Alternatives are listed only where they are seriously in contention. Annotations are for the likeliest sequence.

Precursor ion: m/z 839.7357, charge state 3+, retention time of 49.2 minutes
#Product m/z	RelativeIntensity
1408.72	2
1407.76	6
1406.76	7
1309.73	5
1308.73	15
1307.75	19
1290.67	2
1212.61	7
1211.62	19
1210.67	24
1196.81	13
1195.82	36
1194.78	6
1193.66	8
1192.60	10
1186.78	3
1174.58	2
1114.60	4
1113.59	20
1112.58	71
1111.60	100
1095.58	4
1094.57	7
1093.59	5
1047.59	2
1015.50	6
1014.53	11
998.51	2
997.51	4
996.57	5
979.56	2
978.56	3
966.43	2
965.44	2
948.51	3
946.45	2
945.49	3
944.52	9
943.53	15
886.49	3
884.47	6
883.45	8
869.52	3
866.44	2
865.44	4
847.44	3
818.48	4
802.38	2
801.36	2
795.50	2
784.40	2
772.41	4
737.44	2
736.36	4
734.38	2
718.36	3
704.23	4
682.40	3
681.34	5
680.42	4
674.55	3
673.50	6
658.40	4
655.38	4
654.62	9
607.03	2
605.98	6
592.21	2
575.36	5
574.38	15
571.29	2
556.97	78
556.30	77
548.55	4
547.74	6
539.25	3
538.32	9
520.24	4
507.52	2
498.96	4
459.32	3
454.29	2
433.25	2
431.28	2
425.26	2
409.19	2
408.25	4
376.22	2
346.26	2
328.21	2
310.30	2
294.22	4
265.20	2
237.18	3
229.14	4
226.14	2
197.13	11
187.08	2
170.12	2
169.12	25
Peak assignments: 237.18 -> a_2, 265.20 -> b_2, 408.25 -> y_3, 538.32 -> b_5, 539.25 -> b_5 isotope, 556.30 -> y_10 2+ or b_10 2+, 571.29 -> y_4, 654.62 -> y_12 2+ or b_12 2+, 658.40 -> y_5, 718.36 -> b_7-H2O, 736.36 -> b_7, 737.44 -> b_7 isotope, 772.41 -> y_6, 865.44 -> b_8-H2O, 866.44 -> b_8-H2O isotope, 883.45 -> b_8, 884.47 -> b_8 isotope, 886.49 -> y_7, 943.53 -> y_8, 944.52 -> y_8 isotope, 978.56 -> b_9-H2O, 979.56 -> b_9-H2O isotope, 1014.53 -> y_9, 1015.50 -> y_9 isotope, 1111.60 -> y_10 or b_10, 1192.60 -> b_11-H2O, 1210.67 -> y_11 or b_11, 1307.75 -> y_12 or b_12
Peptide call: YTGSEPTFIDVPVPAGNNSYNFK (99%)
Calculated monoisotopic mass: 2516.1860 Da; Precursor error: -0.3 ppm; Share of listed intensity explained: 41%; Protein's organism: Ruminiclostridium cellulolyticum; Precursor neutral mass: 2516.185 Da; Order not fixed by the main ion series: Y1-T2, G3-E5, P6-T7, I9-P14, N21-K23

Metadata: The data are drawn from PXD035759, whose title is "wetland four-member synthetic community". Sample conditions: organism: Ruminiclostridium cellulolyticum + Desulfovibrio vulgaris + Methanospirillum hungatei + Methanosaeta concilii; strain: H10 + Hildenborough + JF-1 + GP6; material: cells (quad-culture cell pellet); medium: modified VM medium with 10 g/L cellulose. Protein cleavage by trypsin. Instrument: LTQ Orbitrap Elite, HCD. The fragment scans are low resolution (about ±0.5 m/z).